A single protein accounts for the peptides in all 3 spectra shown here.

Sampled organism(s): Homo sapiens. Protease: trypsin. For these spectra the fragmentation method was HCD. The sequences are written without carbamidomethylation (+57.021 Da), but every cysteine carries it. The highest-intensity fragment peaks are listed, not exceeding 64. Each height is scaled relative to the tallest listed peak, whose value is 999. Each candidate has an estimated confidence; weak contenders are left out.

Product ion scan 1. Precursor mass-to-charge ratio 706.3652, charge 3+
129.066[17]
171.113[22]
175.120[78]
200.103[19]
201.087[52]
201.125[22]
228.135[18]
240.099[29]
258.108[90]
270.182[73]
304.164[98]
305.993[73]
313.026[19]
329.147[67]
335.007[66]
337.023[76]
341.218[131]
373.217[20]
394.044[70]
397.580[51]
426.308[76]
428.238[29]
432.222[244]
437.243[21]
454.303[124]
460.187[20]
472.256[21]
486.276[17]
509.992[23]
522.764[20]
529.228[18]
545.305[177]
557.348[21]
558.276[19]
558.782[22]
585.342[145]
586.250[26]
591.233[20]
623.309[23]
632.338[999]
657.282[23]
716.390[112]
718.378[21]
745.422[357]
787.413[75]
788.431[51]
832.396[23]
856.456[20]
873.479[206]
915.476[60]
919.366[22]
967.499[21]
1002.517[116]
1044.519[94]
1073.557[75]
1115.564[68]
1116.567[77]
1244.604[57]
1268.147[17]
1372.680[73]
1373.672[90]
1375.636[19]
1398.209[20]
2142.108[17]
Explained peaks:
y1+	175.12
y2+	304.16
y3+	432.22
y4+	545.31
y5+	632.34
y6+	745.42
y6++	373.22
y7+	873.48
y7++	437.24
y8+	1002.52
y9+	1073.56
y14++	832.40
b2+	171.11
b3+	270.18
b4+	341.22
b5+	454.30
b6+	585.34
b7+	716.39
b8+	787.41
b9+	915.48
b10+	1044.52
b11+	1115.56
b12+	1244.60
b13+	1372.68
y7-NH3+	856.46
y7-H2O++	428.24
a5+	426.31
a6+	557.35
AQ internal	200.10
EA internal	201.09
IS internal	201.13
GVA internal	228.14
QE-H2O internal	240.10
QE internal	258.11
AQE internal	329.15
MAQE internal	460.19
b11+ M+1	1116.57
b13+ M+1	1373.67
Hits: {"LGVALMMAQEAEQISIQER": 0.99}

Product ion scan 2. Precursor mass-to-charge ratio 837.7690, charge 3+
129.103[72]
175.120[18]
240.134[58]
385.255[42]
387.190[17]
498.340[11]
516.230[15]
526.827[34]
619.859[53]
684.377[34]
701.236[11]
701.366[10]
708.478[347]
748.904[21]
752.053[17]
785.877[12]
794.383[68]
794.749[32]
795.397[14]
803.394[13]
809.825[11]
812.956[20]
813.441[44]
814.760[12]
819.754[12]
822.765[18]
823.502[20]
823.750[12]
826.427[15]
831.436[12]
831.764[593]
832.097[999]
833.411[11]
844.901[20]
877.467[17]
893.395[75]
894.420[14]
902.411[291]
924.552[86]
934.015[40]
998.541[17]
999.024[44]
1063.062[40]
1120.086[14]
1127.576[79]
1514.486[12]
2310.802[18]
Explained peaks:
y1+	175.12
y3+	385.26
y4+	498.34
y6+	708.48
y7+	823.50
y8+	924.55
y9++	526.83
y11++	619.86
y12++	684.38
y13++	748.90
y14++	812.96
y15++	877.47
y16++	934.02
y17++	998.54
y18++	1063.06
y19++	1127.58
y19+++	752.05
y20+++	794.75
b3+	387.19
b4+	516.23
b13++	794.38
b14++	844.90
b15++	902.41
b2-H2O+	240.13
b15-H2O++	893.40
parent-H2O+++	831.76
parent-NH3+++	832.10
Hits: {"EKEEELEKEEGEKTDPILPIR": 0.99}

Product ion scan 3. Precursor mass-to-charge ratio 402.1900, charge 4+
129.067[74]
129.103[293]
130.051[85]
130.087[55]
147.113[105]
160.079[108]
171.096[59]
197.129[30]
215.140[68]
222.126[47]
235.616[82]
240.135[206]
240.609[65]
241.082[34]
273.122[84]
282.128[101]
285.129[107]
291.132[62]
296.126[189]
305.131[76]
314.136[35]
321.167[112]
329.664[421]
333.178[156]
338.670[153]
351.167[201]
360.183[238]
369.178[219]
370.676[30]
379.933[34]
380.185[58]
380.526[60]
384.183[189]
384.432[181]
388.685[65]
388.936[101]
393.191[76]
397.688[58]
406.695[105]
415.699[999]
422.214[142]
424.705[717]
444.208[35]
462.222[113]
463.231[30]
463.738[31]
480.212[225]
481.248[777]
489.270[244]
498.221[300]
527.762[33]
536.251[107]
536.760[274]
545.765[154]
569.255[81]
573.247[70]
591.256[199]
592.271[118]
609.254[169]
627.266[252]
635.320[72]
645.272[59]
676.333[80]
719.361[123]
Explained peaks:
y1+	147.11
y3+	333.18
y4+	462.22
y5+	591.26
y6+	719.36
y6++	360.18
y7++	424.71
y8++	481.25
y8+++	321.17
y9++	545.77
b5+	645.27
b7++	444.21
y1-H2O+	129.10
y1-NH3+	130.09
y5-H2O+	573.25
y7-H2O++	415.70
y9-H2O++	536.76
b2-H2O+	240.14
b3-H2O+	369.18
b4-H2O+	498.22
b5-H2O+	627.27
b5-H2O++	314.14
b6-H2O++	370.68
parent-H2O++++	397.69
Hits: {"EKEEELEKEEGEK": 0.90}

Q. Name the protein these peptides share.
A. Zinc finger CW-type PWWP domain protein 1 (ZCWPW1, Q9H0M4).

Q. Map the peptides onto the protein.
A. LGVALMMAQEAEQISIQER (401-419), EKEEELEKEEGEK (457-469), EKEEELEKEEGEKTDPILPIR (457-477).

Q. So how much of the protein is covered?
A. The sequence coverage is 40 of 648 residues, equal to 6%.